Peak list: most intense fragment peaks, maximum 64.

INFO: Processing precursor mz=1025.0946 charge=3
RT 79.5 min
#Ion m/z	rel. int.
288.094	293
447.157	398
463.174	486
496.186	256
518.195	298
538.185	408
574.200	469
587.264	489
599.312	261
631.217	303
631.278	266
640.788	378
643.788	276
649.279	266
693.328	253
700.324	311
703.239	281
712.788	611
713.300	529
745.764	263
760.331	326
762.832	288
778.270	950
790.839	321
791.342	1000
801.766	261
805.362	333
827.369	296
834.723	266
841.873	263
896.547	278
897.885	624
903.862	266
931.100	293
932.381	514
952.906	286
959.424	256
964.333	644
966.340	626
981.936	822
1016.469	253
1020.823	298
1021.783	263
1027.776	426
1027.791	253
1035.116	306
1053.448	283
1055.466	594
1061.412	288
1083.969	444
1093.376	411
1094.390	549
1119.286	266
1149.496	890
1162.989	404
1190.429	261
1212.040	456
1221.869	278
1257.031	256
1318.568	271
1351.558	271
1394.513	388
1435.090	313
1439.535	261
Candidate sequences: {"EDMAALEKDYEEVGVDSVEGEGEEEGEE": 0.90}
Mods: none
Calculated monoisotopic mass: 3072.2401 Da
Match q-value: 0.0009
Order not fixed by the main ion series: E1-A4, K8-E12, V13-G14, S17-V18, G22-E24, E25-E28
Fragment assignments:
| m/z | ion |
|---|---|
| 463.174 | y4 |
| 778.270 | y7 |
| 964.333 | y9 |
| 1093.376 | y10 |
| 1394.513 | y13 |
| 447.157 | b4 |
| 518.195 | b5 |
| 631.278 | b6 |
| 760.331 | b7 |
| 712.788 | b12^2 |
| 790.839 | b14^2 |
| 897.885 | b16^2 |
| 1055.466 | b19^2 |
| 1083.969 | b20^2 |
| 574.200 | y5-H2O |
| 703.239 | y6-H2O |
| 1149.496 | b10-NH3 |
| 981.936 | b18-H2O^2 |

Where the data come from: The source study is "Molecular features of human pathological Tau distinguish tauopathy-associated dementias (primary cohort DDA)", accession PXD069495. Taxonomy: Homo sapiens. Experimental condition: material: cerebral cortex; clinical group: Alzheimer disease; extract: sarkosyl-insoluble fraction. The digesting enzyme was trypsin. Which instrument? timsTOF Pro.